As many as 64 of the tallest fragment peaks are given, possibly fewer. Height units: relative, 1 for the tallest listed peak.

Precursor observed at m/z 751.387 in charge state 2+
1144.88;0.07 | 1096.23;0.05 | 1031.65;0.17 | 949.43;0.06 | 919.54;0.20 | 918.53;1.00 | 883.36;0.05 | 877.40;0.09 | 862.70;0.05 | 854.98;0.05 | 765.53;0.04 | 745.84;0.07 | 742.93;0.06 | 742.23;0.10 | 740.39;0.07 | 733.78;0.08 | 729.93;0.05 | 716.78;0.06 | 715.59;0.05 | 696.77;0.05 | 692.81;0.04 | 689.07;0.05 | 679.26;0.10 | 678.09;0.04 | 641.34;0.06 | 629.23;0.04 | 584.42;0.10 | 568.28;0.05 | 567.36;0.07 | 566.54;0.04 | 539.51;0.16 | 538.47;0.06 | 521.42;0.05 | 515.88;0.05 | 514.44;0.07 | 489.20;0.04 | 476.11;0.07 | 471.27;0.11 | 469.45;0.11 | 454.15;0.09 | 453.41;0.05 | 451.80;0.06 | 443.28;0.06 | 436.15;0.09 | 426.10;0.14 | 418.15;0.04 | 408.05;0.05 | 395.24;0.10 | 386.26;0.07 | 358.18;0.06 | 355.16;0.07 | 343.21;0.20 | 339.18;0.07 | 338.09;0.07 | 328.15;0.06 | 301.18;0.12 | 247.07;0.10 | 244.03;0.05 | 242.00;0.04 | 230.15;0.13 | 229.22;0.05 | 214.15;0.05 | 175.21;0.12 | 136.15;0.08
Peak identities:
y1	175.21
y8	918.53
y9	1031.65
b3	230.15
b4	358.18
b5	471.27
b6	584.42
y3-H2O	343.21
b5-H2O	453.41
b5-NH3	454.15
b6-NH3	567.36
a5	443.28
prec-H2O^2	742.23
y8+i	919.54
Suggested sequence: GGDQLLPVFVDADR
Confidence in the match: 0.90
PTMs: none | Formula: C66H104N18O22 | Monoisotopic mass: 1500.7573 Da | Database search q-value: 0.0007 | Precursor neutral mass: 1500.759 Da

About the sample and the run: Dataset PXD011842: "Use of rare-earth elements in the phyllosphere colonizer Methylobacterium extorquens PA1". The sample material stems from Methylorubrum extorquens PA1. The sample: strain: PA1; material: bacterial cells; setting: in planta (Arabidopsis thaliana phyllosphere). Digestion enzyme: trypsin. Fragmentation by HCD; spectra measured on Orbitrap Fusion. Low-resolution MS/MS; allow 0.5 m/z on fragment masses.